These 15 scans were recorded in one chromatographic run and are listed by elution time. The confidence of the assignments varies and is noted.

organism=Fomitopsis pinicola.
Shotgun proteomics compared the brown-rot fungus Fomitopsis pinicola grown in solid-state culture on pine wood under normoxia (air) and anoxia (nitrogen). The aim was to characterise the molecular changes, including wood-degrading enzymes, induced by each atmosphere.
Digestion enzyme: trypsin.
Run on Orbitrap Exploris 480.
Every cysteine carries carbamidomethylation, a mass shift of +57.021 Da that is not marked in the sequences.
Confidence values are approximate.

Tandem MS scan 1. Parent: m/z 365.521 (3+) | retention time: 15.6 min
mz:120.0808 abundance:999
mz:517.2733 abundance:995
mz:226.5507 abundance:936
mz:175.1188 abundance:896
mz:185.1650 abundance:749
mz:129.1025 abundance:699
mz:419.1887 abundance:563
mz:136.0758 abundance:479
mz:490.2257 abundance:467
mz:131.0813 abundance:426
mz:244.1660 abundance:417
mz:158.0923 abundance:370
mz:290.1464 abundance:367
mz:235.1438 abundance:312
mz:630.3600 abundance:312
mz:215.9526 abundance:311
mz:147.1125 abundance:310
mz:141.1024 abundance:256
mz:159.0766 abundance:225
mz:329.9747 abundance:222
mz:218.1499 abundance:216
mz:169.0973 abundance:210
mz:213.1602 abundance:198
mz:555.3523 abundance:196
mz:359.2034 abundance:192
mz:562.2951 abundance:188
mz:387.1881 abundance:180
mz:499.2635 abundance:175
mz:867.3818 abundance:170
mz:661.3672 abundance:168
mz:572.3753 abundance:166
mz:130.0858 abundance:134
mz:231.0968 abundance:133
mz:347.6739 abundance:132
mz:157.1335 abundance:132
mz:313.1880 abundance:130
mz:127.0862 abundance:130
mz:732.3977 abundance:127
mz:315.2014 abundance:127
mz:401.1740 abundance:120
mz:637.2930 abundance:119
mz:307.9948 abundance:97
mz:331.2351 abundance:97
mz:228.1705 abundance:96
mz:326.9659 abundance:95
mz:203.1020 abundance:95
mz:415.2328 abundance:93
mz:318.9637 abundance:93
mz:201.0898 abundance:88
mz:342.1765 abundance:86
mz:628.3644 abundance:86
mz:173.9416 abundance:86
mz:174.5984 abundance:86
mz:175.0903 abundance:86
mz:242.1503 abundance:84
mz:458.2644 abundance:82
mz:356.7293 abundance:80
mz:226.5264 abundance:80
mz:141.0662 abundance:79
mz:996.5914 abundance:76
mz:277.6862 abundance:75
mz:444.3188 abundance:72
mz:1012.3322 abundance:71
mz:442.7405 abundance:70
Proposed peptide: VKTEFAEDR
How sure: confident, 99%
Next best: none
Marked peaks: 175.12 y1+, 290.15 y2+, 419.19 y3+, 490.23 y4+, 637.29 y5+, 867.38 y7+, 228.17 b2+, 458.26 b4+, 158.09 y1-NH3+, 401.17 y3-H2O+, 201.09 y3-H2O++, 120.08 imm(F)

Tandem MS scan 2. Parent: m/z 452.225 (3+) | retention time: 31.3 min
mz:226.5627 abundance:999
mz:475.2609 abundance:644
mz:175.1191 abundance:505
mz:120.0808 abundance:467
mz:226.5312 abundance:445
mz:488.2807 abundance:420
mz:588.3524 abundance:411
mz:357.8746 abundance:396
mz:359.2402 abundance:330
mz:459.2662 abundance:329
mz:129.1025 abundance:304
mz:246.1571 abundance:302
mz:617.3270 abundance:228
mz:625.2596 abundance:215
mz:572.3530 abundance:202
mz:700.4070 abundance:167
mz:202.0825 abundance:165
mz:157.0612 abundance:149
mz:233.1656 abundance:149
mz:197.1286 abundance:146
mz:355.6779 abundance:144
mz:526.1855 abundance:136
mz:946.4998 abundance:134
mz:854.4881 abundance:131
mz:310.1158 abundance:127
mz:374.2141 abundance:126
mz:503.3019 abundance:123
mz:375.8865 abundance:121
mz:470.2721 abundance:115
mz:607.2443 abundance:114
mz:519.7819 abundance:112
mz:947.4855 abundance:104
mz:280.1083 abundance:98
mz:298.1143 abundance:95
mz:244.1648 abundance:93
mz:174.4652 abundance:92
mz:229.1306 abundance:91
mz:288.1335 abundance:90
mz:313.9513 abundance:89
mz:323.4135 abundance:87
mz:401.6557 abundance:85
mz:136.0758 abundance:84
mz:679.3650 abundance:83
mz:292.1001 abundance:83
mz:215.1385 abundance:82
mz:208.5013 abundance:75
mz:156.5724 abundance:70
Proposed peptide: VGDHSEIEELAR
How sure: confident, 99%
Next best: none
Marked peaks: 175.12 y1+, 246.16 y2+, 359.24 y3+, 488.28 y4+, 617.33 y5+, 625.26 b6+, 229.13 y2-NH3+, 470.27 y4-H2O+, 607.24 b6-H2O+, 129.10 a2+, 310.12 int(GDH)
Probable second peptide in the scan: FIKNPGGALGQVR, 3+, precursor 452.93. Ions: 459.27 y4+, 503.30 b4+, 572.35 y5+, 700.41 y7+, 854.49 y9+

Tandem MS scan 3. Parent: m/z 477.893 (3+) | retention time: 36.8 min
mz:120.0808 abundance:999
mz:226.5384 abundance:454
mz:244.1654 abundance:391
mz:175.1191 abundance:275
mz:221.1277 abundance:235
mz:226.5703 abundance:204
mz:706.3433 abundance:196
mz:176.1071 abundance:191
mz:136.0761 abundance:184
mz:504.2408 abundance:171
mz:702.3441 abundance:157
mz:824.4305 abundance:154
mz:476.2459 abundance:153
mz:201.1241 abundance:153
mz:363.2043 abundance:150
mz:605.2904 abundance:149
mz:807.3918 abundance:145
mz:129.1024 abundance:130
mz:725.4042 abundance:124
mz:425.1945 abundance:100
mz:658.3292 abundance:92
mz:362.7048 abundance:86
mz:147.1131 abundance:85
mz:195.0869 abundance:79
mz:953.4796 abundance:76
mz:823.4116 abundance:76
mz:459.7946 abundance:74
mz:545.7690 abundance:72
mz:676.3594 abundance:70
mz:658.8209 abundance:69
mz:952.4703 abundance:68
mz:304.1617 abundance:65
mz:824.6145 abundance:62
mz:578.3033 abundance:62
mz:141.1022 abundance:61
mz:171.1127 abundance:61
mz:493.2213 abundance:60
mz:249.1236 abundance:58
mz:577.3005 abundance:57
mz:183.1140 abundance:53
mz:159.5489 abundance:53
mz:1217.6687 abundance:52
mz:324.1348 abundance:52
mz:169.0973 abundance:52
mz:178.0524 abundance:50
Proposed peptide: TWHFGTPTAEER
How sure: confident, 99%
Next best: none
Marked peaks: 175.12 y1+, 304.16 y2+, 504.24 y4+, 605.29 y5+, 702.34 y6+, 425.19 b3+, 120.08 imm(F)

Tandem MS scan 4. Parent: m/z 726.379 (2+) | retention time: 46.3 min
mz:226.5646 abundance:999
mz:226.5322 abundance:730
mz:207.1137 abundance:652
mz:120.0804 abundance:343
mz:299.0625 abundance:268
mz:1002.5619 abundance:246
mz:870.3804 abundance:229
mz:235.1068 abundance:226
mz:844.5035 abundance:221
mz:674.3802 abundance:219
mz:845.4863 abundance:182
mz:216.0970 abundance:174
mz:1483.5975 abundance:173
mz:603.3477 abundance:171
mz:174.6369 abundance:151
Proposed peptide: SFNTGTGIAATNLGK
How sure: probable, 90%
Next best: none
Marked peaks: 603.35 y6+, 674.38 y7+, 844.50 y9+, 1002.56 y11+, 235.11 b2+, 207.11 a2+, 216.10 int(NT), 120.08 imm(F)

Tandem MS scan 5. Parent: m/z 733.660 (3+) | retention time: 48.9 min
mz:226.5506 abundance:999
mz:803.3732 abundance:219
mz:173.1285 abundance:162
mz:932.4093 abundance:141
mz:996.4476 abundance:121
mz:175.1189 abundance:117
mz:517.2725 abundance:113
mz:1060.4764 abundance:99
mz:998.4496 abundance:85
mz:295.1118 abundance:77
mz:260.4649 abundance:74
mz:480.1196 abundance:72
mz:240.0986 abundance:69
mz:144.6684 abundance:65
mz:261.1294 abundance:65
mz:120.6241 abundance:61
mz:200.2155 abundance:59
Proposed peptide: TVFM[Oxidation]LGSDGSQQEGNDAEAAR
How sure: probable, 90%
Next best: none
Marked peaks: 175.12 y1+, 517.27 y5+, 803.37 y8+, 932.41 y9+, 1060.48 y10+, 173.13 a2+

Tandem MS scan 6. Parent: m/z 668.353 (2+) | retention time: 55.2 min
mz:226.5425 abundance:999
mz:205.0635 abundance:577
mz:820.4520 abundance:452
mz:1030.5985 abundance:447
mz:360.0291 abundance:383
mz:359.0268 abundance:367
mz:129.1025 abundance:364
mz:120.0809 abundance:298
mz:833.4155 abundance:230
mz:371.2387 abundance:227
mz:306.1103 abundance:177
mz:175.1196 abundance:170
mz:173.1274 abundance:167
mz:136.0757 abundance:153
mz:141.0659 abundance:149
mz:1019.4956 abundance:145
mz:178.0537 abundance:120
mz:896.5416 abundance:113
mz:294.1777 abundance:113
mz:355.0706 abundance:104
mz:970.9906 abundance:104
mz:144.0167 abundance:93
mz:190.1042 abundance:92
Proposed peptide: M[Oxidation]GTPLPTQSFIK
How sure: probable, 90%
Next best: none
Marked peaks: 820.45 y7+, 1030.60 y9+, 205.06 b2+, 306.11 b3+, 129.10 y1-H2O+, 141.07 b2-CH4SO+, 120.08 imm(F)

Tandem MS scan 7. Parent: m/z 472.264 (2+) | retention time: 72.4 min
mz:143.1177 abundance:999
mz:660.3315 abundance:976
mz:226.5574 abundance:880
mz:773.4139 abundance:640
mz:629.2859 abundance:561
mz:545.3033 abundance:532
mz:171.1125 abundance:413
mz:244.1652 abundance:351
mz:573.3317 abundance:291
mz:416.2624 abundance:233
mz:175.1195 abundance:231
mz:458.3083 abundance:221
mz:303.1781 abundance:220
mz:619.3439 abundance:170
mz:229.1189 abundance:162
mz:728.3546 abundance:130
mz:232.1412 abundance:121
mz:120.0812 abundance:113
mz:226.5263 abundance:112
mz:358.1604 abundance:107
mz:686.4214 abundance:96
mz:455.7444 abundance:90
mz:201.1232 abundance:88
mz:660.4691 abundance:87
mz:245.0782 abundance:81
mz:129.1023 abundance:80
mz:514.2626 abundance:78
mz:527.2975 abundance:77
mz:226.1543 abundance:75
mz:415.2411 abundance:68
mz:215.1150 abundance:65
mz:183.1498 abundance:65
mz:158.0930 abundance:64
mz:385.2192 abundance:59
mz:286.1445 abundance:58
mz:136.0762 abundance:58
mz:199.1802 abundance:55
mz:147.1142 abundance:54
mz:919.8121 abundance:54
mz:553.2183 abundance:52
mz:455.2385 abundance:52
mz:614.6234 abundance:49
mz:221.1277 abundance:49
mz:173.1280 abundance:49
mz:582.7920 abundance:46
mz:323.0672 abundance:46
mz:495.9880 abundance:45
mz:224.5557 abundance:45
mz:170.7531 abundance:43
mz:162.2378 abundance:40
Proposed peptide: GLLDELAGR
How sure: confident, 99%
Next best: none
Marked peaks: 175.12 y1+, 232.14 y2+, 303.18 y3+, 416.26 y4+, 545.30 y5+, 660.33 y6+, 773.41 y7+, 171.11 b2+, 158.09 y1-NH3+, 215.12 y2-NH3+, 527.30 y5-H2O+, 143.12 a2+, 201.12 int(LD-CO), 229.12 int(LD), 245.08 int(DE), 358.16 int(LDE)

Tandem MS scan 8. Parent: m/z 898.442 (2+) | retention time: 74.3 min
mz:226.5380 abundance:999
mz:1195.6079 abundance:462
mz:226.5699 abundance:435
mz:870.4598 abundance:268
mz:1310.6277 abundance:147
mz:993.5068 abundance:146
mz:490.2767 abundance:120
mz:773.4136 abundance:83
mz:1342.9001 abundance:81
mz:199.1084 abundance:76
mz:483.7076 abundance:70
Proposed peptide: TPSSIDPNNPPWPAFR
How sure: probable, 90%
Next best: none
Marked peaks: 490.28 y4+, 773.41 y6+, 870.46 y7+, 1195.61 y10+, 1310.63 y11+, 199.11 b2+

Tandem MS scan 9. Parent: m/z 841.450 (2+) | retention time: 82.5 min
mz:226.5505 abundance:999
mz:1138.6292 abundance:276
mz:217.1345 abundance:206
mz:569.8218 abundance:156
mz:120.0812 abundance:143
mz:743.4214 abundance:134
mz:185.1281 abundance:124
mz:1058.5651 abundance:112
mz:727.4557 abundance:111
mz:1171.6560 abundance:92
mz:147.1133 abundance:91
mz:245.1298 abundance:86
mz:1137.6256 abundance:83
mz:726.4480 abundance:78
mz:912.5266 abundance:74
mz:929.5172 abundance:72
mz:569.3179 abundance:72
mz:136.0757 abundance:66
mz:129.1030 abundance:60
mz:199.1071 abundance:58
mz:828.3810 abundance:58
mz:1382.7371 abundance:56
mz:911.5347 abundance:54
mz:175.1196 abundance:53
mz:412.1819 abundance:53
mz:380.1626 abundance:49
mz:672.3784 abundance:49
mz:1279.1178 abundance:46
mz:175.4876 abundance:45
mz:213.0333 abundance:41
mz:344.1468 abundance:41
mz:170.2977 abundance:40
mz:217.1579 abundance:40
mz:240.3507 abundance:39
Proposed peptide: YSFLLESVAAGGQIAR
How sure: probable, 90%
Next best: none
Marked peaks: 175.12 y1+, 672.38 y7+, 743.42 y8+, 929.52 y10+, 1058.57 y11+, 1171.66 y12+, 380.16 b3-H2O+, 120.08 imm(F), 136.08 imm(Y)

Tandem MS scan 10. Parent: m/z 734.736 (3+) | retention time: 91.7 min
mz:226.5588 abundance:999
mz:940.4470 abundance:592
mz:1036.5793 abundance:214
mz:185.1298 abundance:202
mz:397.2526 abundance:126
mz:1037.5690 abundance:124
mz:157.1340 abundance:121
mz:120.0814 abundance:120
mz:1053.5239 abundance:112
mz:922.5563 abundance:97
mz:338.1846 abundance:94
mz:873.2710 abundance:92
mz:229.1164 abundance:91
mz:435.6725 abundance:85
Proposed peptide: LRAPIELENLLPYNLDYR
How sure: probable, 90%
Next best: none
Marked peaks: 338.18 y2+, 940.45 y7+, 1053.52 y8+, 397.25 b7++, 1036.58 b9+

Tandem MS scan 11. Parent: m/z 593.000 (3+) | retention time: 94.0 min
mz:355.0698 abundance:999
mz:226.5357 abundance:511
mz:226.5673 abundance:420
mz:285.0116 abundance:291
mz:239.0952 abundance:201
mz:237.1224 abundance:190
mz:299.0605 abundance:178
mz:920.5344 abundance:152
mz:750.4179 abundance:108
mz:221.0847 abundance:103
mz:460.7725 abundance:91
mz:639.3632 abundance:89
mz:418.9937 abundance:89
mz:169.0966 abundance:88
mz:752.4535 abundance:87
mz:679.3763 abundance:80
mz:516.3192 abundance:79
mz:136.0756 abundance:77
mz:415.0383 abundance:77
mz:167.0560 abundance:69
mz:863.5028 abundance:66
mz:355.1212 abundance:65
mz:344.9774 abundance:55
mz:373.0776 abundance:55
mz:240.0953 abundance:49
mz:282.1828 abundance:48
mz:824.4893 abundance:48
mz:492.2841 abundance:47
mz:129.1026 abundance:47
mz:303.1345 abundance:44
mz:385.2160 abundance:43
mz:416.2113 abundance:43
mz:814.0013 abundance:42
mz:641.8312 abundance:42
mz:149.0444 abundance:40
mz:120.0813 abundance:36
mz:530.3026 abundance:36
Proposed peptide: TSNLLGQSIIAYLQQK
How sure: probable, 90%
Next best: none
Marked peaks: 516.32 y4+, 679.38 y5+, 750.42 y6+, 863.50 y7+, 303.13 b3+, 416.21 b4+, 129.10 y1-H2O+, 136.08 imm(Y)

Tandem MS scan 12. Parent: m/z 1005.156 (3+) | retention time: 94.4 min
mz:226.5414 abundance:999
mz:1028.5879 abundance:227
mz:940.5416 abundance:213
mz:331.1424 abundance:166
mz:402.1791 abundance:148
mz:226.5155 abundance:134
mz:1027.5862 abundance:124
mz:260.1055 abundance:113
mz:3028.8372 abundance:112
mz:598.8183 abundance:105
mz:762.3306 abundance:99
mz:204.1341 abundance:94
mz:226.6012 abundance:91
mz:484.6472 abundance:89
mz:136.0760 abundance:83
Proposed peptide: VCAVAPGVYESEMTYDTISPDLVNVVGK
How sure: possible, 60%
Next best: none
Marked peaks: 204.13 y2+, 940.54 y9+, 1027.59 y10+, 260.11 b2+, 331.14 b3+, 402.18 int(CAVA), 136.08 imm(Y)

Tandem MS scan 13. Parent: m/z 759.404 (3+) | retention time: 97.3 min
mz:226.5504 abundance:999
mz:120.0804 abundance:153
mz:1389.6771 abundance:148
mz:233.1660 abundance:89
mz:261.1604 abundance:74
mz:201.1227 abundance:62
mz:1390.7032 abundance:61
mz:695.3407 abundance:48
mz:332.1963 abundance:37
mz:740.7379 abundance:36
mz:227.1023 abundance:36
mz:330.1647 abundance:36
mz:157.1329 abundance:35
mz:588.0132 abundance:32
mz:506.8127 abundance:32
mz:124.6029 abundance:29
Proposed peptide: LFALSLELPEDAFVNIHGYK
How sure: possible, 60%
Next best: none
Marked peaks: 1389.68 y12+, 695.34 y12++, 261.16 b2+, 332.20 b3+, 233.17 a2+, 330.16 int(SLE), 120.08 imm(F)

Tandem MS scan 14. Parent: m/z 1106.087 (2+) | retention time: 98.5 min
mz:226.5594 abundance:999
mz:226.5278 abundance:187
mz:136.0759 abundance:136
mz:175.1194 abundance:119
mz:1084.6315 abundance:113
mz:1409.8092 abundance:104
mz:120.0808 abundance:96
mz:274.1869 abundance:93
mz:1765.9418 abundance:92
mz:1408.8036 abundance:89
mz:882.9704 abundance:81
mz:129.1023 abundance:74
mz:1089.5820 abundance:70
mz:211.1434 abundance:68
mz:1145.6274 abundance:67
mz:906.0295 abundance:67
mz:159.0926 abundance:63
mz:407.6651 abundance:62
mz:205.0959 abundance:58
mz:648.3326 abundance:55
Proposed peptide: GFLEPDGSPNLPLLLSATDVR
How sure: probable, 90%
Next best: none
Marked peaks: 175.12 y1+, 274.19 y2+, 648.33 y6+, 1084.63 y10+, 1408.80 y13+, 882.97 y17++, 205.10 b2+, 120.08 imm(F), 1409.81 y13+ M+1

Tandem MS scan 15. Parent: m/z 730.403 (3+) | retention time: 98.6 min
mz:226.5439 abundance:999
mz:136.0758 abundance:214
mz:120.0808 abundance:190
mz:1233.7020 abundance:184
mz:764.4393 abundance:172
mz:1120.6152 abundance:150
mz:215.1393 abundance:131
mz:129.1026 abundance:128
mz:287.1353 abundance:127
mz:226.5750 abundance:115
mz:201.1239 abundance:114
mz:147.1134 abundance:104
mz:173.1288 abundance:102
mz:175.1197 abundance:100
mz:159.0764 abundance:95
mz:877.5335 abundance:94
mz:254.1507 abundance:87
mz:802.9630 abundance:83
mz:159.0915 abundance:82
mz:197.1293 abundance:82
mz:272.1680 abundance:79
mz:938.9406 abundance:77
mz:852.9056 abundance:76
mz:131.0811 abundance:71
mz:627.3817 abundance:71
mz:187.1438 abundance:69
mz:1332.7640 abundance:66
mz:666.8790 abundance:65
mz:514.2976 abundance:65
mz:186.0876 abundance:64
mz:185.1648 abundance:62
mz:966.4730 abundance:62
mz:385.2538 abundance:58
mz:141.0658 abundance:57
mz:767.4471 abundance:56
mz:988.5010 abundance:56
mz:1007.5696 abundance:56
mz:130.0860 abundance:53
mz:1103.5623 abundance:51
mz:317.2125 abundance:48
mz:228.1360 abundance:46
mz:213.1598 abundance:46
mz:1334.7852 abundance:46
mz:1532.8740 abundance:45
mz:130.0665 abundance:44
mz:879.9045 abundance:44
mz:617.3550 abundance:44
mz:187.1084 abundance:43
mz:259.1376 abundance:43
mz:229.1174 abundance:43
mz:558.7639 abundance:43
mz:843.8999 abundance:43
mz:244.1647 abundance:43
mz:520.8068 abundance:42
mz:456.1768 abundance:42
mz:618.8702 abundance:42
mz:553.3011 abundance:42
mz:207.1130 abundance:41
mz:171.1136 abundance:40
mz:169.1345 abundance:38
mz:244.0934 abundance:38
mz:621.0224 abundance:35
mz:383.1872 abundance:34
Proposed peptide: TGQADIASLVLNELHLELPR
How sure: confident, 99%
Next best: none
Marked peaks: 175.12 y1+, 272.17 y2+, 385.25 y3+, 514.30 y4+, 627.38 y5+, 764.44 y6+, 877.53 y7+, 1120.62 y9+, 1233.70 y10+, 617.36 y10++, 1332.76 y11+, 666.88 y11++, 1532.87 y13+, 159.08 b2+, 287.14 b3+, 1007.57 y18-NH3++, 141.07 b2-H2O+, 456.18 b5-NH3+, 131.08 a2+, 259.14 a3+